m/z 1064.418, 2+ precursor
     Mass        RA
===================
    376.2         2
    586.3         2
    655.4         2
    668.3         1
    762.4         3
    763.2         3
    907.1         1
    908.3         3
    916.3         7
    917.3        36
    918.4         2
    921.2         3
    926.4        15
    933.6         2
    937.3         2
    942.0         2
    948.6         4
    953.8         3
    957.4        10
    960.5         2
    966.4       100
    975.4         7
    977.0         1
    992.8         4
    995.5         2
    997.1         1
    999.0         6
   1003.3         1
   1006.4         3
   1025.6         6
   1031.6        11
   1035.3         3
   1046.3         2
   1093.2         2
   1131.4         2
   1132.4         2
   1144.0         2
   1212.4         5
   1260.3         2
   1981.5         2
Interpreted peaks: y1 = 376.2, y3 = 668.3, y5 = 926.4, y6 = 1093.2, b3 = 586.3, b6 = 1035.3, y5-H2O = 908.3, y6-H3PO4 = 995.5, b4-H3PO4 = 655.4, b6-H3PO4 = 937.3
Interpretation: [TMT6plex]-ARES[Phospho]S[Phospho]DS[Phospho]EEEYK[TMT6plex]
How sure: 90%
Alternative assignments: none
PTMs: a TMT 6/10/11-plex tag on the N-terminus, phosphorylation on S4, phosphorylation on S5, phosphorylation on S7 and a TMT 6/10/11-plex tag on K12 | Chemical formula: C73[13C]8H131N18[15N]2O40P3 | Monoisotopic mass: 2126.8253 Da | Share of listed intensity explained: 13% | Bond coverage: 5 of 11 | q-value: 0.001 | Protein's organism: Homo sapiens | Observed mass: 2126.821 Da | Stretches of unproven order: A1-E3, S4-D6, E10-Y11

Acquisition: The specimen is from Homo sapiens. The sample: strain: HEK293T; material: cells; extract: phosphopeptide enrichment (Fe-NTA); fraction: 1. The proteins underwent trypsin digestion. Run on Orbitrap Fusion Lumos, fragmented with CID. Low-resolution MS/MS; allow 0.5 m/z on fragment masses.